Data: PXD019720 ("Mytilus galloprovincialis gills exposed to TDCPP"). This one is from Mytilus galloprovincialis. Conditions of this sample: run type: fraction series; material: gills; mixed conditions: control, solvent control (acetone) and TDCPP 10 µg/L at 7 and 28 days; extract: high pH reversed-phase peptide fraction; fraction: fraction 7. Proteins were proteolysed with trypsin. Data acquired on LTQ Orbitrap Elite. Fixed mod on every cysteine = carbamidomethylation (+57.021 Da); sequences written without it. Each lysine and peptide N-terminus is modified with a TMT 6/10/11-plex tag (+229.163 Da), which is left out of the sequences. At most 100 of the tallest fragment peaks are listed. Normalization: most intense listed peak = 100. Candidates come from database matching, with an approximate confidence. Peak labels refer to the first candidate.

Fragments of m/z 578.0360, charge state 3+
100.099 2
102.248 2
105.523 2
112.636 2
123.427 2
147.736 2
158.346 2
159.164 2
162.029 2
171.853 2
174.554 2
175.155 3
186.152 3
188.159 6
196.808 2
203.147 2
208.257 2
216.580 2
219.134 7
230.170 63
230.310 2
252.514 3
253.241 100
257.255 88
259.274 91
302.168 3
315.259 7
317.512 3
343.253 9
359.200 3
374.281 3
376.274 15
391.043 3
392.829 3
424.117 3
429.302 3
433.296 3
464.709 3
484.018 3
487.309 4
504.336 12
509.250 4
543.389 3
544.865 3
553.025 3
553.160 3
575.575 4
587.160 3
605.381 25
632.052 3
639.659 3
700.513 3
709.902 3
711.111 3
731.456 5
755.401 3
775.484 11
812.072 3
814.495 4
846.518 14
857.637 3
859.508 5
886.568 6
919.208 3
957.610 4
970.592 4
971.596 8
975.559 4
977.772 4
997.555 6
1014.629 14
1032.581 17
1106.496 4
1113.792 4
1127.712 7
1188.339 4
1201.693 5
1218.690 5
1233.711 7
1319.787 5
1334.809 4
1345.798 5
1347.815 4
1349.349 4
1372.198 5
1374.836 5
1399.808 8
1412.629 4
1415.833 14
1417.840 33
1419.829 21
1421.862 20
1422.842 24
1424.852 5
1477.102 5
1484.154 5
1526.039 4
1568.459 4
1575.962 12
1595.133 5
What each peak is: 230.17 intact tag | 605.38 y3 | 1032.58 y8 | 376.27 y1 | 846.52 y6 | 1014.63 b6 | 504.34 y2 | 775.48 y5 | 343.25 b1 | 1127.71 b7 | 315.26 a1 | 886.57 b4 | 957.61 b5 | 975.56 y7 | 487.31 y2-17 | 700.51 b2
Peptide call: LKGEAGITQK 0.99
Mods: only the fixed ones
Formula: C69[13C]12H141N16[15N]3O21
Calculated monoisotopic mass: 1731.0863 Da
Precursor error: -0.1 ppm
Backbone bonds with an ion: 9 of 9
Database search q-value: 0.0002